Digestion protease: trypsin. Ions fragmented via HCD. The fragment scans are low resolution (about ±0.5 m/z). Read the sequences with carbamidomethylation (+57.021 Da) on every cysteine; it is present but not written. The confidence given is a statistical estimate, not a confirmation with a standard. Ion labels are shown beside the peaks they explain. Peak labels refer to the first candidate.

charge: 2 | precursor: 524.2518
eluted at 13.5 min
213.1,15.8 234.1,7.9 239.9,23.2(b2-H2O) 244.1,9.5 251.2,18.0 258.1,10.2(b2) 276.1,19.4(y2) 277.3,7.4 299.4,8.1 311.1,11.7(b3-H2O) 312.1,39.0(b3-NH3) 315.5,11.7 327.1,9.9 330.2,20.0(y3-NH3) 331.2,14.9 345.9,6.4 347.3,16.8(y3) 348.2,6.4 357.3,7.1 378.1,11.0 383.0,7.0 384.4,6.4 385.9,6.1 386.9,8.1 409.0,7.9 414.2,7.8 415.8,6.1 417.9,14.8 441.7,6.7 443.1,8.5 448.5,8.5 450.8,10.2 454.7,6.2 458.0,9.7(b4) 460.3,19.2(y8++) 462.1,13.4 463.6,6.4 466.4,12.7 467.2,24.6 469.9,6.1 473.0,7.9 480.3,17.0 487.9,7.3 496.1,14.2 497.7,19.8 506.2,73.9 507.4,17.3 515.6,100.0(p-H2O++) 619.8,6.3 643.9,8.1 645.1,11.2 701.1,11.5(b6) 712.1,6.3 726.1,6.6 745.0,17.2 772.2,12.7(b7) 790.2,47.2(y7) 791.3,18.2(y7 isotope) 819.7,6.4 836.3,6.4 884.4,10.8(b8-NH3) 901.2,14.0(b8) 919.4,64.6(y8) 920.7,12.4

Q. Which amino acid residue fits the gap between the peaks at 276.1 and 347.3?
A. The gap is 71.2, which matches alanine (A), residue mass 71.0.

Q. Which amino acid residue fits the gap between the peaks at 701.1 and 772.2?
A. The gap amounts to 71.1; the matching residue is alanine (A) at residue mass 71.0.

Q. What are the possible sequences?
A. KEAENEAEK (0.98)

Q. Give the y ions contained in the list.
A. y2, y3, y7 and y8.

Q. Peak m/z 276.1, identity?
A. The ion y2 gives the peak at m/z 276.1; it corresponds to the last 2 residues (EK), charge 1+.